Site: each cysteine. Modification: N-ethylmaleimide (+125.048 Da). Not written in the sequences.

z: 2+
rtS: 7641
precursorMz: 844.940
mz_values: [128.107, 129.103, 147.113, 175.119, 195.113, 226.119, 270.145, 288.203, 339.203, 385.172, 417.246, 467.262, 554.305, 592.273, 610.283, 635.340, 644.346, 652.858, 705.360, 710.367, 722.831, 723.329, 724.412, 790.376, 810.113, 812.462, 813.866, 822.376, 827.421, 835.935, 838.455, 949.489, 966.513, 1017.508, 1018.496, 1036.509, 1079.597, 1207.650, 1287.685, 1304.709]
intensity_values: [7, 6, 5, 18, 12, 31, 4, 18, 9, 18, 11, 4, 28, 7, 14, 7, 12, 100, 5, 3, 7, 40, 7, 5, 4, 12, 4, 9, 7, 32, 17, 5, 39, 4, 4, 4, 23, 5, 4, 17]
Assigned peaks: y1 +R 175.119 | y2 +I 288.203 | y3 +E 417.246 | y4 +H 554.305 | y6 +AV 724.412 | y7 +N 838.455 | y8 +Q 966.513 | y9 +I 1079.597 | y10 +Q 1207.650 | y11 +P 1304.709 | y11++ 652.858 | y12++ +D 710.367 | b3 +(ac)-LGG 270.145 | b4 +D 385.172 | b6 +PQ 610.283 | b10 1036.509 | y8-NH3 949.489 | y11-NH3 1287.685 | y11-NH3++ 644.346 | b2-H2O 195.113 | b6-H2O 592.273 | b7-H2O 705.360 | b10-H2O 1018.496 | a1 128.107 | p-H2O++ 835.935 | internal PQ 226.119 | internal PQI 339.203 | internal PQIQ 467.262
Top candidate: (ac)-LGGDPQIQNAVHEIR (fairly confident)
PTMs: acetylation on the N-terminus | Chemical formula: C72H117N23O24 | Matched intensity: 81% | Bond coverage: 12 of 14 | From protein: Dynein heavy chain, cytoplasmic (Dhc64C, P37276) | Organism: Drosophila melanogaster | Neutral mass: 1687.865 Da | Stretches of unproven order: L1-G3

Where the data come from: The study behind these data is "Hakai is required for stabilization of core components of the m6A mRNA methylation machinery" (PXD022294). The sample derives from Drosophila melanogaster. Conditions of this sample: strain: S2R+; material: cells; genotype: control knockdown (lacZ dsRNA). Enzymatic digestion was performed using trypsin. Recorded with HCD fragmentation (instrument: Q Exactive Plus).